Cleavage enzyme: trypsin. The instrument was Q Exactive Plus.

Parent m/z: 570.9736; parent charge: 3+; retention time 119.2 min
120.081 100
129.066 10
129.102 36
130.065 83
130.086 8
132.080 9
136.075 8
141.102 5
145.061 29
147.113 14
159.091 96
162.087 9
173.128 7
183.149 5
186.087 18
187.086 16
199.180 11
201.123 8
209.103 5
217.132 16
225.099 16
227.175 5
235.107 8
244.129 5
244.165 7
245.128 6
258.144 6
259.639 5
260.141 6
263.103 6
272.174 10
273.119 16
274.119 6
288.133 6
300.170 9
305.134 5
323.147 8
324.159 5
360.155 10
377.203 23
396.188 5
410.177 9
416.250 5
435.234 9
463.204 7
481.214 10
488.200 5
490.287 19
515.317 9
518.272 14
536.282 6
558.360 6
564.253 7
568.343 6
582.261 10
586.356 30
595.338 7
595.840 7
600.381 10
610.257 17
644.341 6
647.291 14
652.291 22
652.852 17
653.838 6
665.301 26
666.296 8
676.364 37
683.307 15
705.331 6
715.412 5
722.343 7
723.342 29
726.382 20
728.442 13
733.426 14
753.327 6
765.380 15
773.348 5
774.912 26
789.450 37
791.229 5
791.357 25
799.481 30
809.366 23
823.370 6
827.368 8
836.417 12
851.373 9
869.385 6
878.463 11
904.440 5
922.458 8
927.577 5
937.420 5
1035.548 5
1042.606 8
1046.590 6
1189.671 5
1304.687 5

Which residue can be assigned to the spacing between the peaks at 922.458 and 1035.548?
The peaks are 113.090 apart, matching leucine or isoleucine (L/I) with residue mass 113.084.

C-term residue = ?
Lysine, written K.

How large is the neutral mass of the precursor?
A neutral mass of 1709.899 Da follows from (m/z − 1.00728) × 3.

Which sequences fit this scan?
HSPLTEGSILWITEK
Estimated probability: 99%
Close rivals: none

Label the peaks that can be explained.
y1-H2O at 129.10 | y1-NH3 at 130.09 | y1 at 147.11 | imm W at 159.09 | b2 at 225.10 | y2-H2O at 258.14 | b5-H2O 2+ at 259.64 | b6-H2O 2+ at 324.16 | y3 at 377.20 | b8-H2O 2+ at 396.19 | b4 at 435.23 | y4 at 490.29 | b10 2+ at 518.27 | b5 at 536.28 | y5 at 676.36 | b7 at 722.34 | y6 at 789.45 | b8-H2O at 791.36 | b9-H2O at 904.44 | b9 at 922.46 | b10 at 1035.55 | y9 at 1046.59
Another precursor seems to contribute: KTSVVAFPFDFDKAQSIRPK, 4+, precursor 571.06. Ions: y2 at 244.17 | b4 at 416.25 | b5 at 515.32 | b6 at 586.36 | y5 at 600.38 | y6 at 728.44 | b7 at 733.43 | y7 at 799.48 | y8 at 927.58 | y9 at 1042.61 | y10 at 1189.67 | y11 at 1304.69